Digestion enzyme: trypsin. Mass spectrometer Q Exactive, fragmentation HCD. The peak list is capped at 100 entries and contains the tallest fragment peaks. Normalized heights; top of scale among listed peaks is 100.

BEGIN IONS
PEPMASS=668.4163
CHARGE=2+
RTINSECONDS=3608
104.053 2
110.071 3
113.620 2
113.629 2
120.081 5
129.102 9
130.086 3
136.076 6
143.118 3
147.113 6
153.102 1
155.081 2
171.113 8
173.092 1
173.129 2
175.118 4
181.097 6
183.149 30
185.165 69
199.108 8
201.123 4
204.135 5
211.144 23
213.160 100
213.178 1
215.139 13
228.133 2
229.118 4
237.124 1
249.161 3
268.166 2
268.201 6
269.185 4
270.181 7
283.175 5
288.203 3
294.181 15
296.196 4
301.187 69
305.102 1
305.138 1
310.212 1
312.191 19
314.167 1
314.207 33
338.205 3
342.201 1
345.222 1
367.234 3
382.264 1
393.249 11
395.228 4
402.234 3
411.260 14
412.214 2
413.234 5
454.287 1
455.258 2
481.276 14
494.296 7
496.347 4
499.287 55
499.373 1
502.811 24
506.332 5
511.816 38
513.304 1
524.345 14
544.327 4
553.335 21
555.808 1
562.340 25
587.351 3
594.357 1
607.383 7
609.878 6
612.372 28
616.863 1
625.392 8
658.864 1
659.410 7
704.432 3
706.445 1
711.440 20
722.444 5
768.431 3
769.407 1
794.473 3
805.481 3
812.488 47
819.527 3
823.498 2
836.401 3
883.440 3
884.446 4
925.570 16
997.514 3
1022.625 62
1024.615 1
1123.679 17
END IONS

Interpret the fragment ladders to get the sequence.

The precursor sits at m/z 668.4163 with charge 2+, so the neutral mass is 1334.818 Da.

The y series goes from the C-terminus, and its starting value is water plus a proton (19.018):
y1 147.113: +128.095 = K
y2 204.135: +57.022 = G
y3 301.187: +97.052 = P
y4 402.234: +101.047 = T
y5 499.287: +97.053 = P
y6 612.372: +113.085 = L/I
y7 711.440: +99.068 = V
y8 812.488: +101.048 = T
y9 925.570: +113.082 = L/I
y10 1022.625: +97.055 = P
y11 1123.679: +101.054 = T
Last y ion to whole peptide (MH+): 212.15 = maybe L/I + V; order not shown

Take a proton (1.007) as the start and read the b series from the N-terminus:
b2 213.160: +212.153 = maybe L/I + V; order not shown
b3 314.207: +101.047 = T
b4 411.260: +97.053 = P
b5 524.345: +113.085 = L/I
b6 625.392: +101.047 = T

These singly charged ions give only part of the sequence: [212.153 Da]TPLTVLPTPGK. Leu and Ile weigh the same, so both are written L.

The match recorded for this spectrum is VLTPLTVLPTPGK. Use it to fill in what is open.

212.153: VL, 212.152 by calculation
Its calculated mass is 1334.817 Da, and the precursor gives 1334.818.

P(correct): 0.99
Explained peaks: 213.160: b2; 185.165: a2; 301.187: y3; 1022.625: y10; 499.287: y5; 812.488: y8; 511.816: y10^2; 314.207: b3; 183.149: internal-PL-CO; 612.372: y6; 562.340: y11^2; 502.811: y10-H2O^2; 211.144: internal-PL; 553.335: y11-H2O^2; 711.440: y7; 312.191: internal-LTP; 1123.679: y11; 925.570: y9; 294.181: internal-LTP-H2O; 481.276: y5-H2O; 524.345: b5; 411.260: b4; 215.139: internal-LT; 393.249: b4-H2O; 129.102: y1-H2O; 625.392: b6; 199.108: internal-TP; 171.113: internal-TP-CO; 607.383: b6-H2O; 659.410: precursor-H2O^2; 147.113: y1; 609.878: y12-H2O^2; 181.097: internal-TP-H2O; 204.135: y2; 506.332: b5-H2O; 283.175: y3-H2O; 296.196: b3-H2O; 496.347: a5; 201.123: internal-TV; 819.527: b8-H2O; 402.234: y4; 130.086: y1-NH3; 794.473: y8-H2O; 173.129: internal-TV-CO; 155.081: internal-PG; 706.445: b7-H2O; 454.287: y9-H2O^2; 594.357: y6-H2O; 310.212: internal-VLP